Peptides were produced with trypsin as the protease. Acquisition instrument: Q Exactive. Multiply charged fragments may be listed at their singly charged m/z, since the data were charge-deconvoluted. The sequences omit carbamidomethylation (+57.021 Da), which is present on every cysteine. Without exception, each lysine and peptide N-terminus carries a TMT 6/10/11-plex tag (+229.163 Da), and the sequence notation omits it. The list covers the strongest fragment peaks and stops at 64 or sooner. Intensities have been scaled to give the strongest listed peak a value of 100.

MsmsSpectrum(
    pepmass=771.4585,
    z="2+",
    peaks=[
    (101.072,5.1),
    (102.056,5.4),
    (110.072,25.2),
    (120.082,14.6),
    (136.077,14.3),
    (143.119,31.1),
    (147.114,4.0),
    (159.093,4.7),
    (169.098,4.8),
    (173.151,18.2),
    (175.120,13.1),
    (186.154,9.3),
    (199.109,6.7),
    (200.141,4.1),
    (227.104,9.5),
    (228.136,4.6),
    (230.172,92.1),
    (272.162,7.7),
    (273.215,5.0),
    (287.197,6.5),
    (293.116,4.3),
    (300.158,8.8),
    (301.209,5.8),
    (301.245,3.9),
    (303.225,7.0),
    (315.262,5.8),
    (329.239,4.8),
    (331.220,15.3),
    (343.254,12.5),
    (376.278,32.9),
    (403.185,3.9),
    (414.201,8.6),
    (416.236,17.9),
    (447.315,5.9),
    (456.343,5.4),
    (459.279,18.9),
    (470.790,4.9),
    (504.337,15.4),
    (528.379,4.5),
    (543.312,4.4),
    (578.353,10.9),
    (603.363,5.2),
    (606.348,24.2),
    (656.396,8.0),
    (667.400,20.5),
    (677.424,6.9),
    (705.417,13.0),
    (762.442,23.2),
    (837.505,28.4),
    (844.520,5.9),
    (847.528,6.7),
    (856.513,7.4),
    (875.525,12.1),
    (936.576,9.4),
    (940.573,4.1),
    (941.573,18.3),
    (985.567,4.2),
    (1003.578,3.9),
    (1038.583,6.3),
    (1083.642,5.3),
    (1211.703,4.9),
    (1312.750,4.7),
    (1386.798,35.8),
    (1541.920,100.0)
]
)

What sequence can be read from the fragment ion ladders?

Precursor record: m/z 771.4585 | charge 2+ | neutral mass 1540.902 Da.

y ladder, starting at 19.018 for water plus a proton, read from the C-terminus:
y1 376.278: +357.260 = K(+229.16)
y2 447.315: +71.037 = A
y3 504.337: +57.022 = G
y4 667.400: +163.063 = Y
y6 837.505: +170.105 = a gap that may be A + V, or G + L/I (this step gives no order)
y7 936.576: +99.071 = V
y8 1083.642: +147.066 = F
y9 1211.703: +128.061 = Q
What is left from the last y ion to MH+: 330.21 = T with the terminal +229.16

Stepping through the b ions from the N-terminus, beginning from a proton (1.007):
b1 331.220: +330.213 = T with the terminal +229.16
b2 459.279: +128.059 = Q
b3 606.348: +147.069 = F
b4 705.417: +99.069 = V
b5 762.442: +57.025 = G
b6 875.525: +113.083 = L/I
b7 1038.583: +163.058 = Y
(MH+ - H2O) less the final b ion: 485.32 = a gap that may be K(+229.16) + Q (this step gives no order)

The peptide matched here is TQFVGIYGAK; its mass is calculated as 1540.902 Da. Note that the steps do not separate L from I.

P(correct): 99%
Fragment matches:
376.278 → y1
447.315 → y2
504.337 → y3
667.400 → y4
837.505 → y6
936.576 → y7
1083.642 → y8
1211.703 → y9
331.220 → b1
459.279 → b2
606.348 → b3
705.417 → b4
762.442 → b5
875.525 → b6
1038.583 → b7
303.225 → a1
578.353 → a3
677.424 → a4
847.528 → a6
1541.920 → precursor
101.072 → imm. Q
120.082 → imm. F
136.077 → imm. Y
230.172 → intact tag